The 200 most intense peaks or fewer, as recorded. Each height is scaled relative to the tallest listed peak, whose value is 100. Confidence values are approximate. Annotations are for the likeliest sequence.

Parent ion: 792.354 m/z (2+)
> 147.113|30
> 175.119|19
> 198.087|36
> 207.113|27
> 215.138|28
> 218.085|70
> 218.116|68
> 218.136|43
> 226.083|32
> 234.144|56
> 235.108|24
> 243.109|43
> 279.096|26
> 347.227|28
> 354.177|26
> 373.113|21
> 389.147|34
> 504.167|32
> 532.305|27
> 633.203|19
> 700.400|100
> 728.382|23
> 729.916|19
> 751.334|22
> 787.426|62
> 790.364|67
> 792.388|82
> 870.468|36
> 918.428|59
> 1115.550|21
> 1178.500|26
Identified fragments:
y1+ 147.113
y2+ 234.144
y3+ 347.227
y5+ 532.305
y7+ 700.400
y8+ 787.426
b2+ 243.109
y9-CH4SO+ 870.468
b2-NH3+ 226.083
b3-NH3+ 389.147
b4-NH3+ 504.167
b5-NH3+ 633.203
internal YD 279.096
internal PAGQ 354.177
Possible identities:
1. QNYDEM[+15.9949]SPAGQISK	confident
Calculated mass: 1582.6933 Da | Matched intensity: 46% | Source protein: Golgin subfamily B member 1 (GOLGB1, Q14789) | Order not shown by the fragments: Q1-N2, Y3-M6, P8-A9, G10-Q11

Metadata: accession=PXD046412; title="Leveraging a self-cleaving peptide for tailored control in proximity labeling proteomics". Derived from Homo sapiens. enzyme=trypsin. MS/MS acquired on Q Exactive HF. Processing: isotope clusters collapsed and converted to charge 1; other peaks left as measured.